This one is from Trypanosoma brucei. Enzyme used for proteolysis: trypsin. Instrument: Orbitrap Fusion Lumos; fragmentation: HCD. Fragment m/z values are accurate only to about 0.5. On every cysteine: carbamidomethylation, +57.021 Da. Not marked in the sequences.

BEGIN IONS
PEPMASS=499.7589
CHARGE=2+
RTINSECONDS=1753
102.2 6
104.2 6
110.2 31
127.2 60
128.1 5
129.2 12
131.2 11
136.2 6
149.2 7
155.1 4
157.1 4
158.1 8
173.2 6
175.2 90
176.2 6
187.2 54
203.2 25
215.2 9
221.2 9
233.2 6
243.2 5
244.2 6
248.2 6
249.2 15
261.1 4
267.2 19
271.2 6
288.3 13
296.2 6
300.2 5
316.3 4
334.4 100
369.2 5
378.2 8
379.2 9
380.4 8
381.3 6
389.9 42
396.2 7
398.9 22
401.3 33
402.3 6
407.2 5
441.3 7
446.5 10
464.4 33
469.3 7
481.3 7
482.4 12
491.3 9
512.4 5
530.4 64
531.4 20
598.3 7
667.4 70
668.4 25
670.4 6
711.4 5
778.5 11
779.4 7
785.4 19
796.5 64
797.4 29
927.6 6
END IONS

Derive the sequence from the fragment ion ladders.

Precursor m/z = 499.7589, charge = 2+, neutral mass = 997.503 Da.

The y-ion series, read from the C-terminus, with a start of 19.018 (water plus a proton):
y1 175.2: +156.2 = R
y2 288.3: +113.1 = L/I
y3 401.3: +113.0 = L/I
y4 530.4: +129.1 = E
y5 667.4: +137.0 = H
y6 796.5: +129.1 = E
y7 927.6: +131.1 = M
Gap between the last y ion and the whole peptide (MH+): 70.9 = A

Series: b; read from: N-terminus; start: a proton (1.007):
b2 203.2: +202.2 = a gap that could be A + M, or D + S, or T + T
b4 469.3: +266.1 = a gap that could be E + H
b5 598.3: +129.0 = E
b6 711.4: +113.1 = L/I
Gap between the last b ion and the whole peptide (MH+, less water): 269.1 = a gap that could be L/I + R

Match: AMEHELLR, calculated mass 997.502 Da. The masses do not tell L from I, so that choice is not read from the ladders.

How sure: secure, 99%
Explained peaks: imm. M 104.2, imm. H 110.2, y1-H2O 157.1, y1-NH3 158.1, y1 175.2, b2 203.2, y2-NH3 271.2, y2 288.3, y5²⁺ 334.4, y6²⁺ 398.9, y3 401.3, y3 isotope 402.3, a4 441.3, y7²⁺ 464.4, b4 469.3, y4-H2O 512.4, y4 530.4, y4 isotope 531.4, b5 598.3, y5 667.4, y5 isotope 668.4, b6 711.4, y6-H2O 778.5, y6 796.5, y6 isotope 797.4, y7 927.6